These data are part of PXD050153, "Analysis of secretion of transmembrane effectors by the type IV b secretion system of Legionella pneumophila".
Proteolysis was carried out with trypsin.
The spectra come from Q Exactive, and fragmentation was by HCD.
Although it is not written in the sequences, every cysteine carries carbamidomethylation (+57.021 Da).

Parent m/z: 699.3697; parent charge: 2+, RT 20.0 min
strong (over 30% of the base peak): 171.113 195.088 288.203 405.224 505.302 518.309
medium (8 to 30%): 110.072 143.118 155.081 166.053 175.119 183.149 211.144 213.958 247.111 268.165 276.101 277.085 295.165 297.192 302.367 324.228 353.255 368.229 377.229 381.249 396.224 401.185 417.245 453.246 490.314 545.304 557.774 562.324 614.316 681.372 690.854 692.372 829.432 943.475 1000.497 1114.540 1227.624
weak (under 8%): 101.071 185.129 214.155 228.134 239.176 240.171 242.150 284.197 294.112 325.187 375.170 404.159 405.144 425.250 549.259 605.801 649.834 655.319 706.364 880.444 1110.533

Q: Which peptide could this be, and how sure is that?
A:
1. VALNGNHFQEIR - 0.99

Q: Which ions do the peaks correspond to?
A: y2 = 288.203, b2 = 171.113, y9 = 1114.540, y1 = 175.119, Imm-H = 110.072, y6 = 829.432, y5 = 692.372, y8 = 1000.497, a2 = 143.118, y4 = 545.304, y10++ = 614.316, y9++ = 557.774, y3 = 417.245, y10 = 1227.624, precursor-NH3++ = 690.854, y7 = 943.475, b3 = 284.197, y10-NH3++ = 605.801, y11++ = 649.834, b10 = 1110.533, y9-NH3++ = 549.259, Imm-Q = 101.071, b7 = 706.364

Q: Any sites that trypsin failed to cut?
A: Missed cleavages: none.

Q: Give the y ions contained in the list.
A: y1, y2, y3, y4, y5, y6, y7, y8, y9, y10 and y11.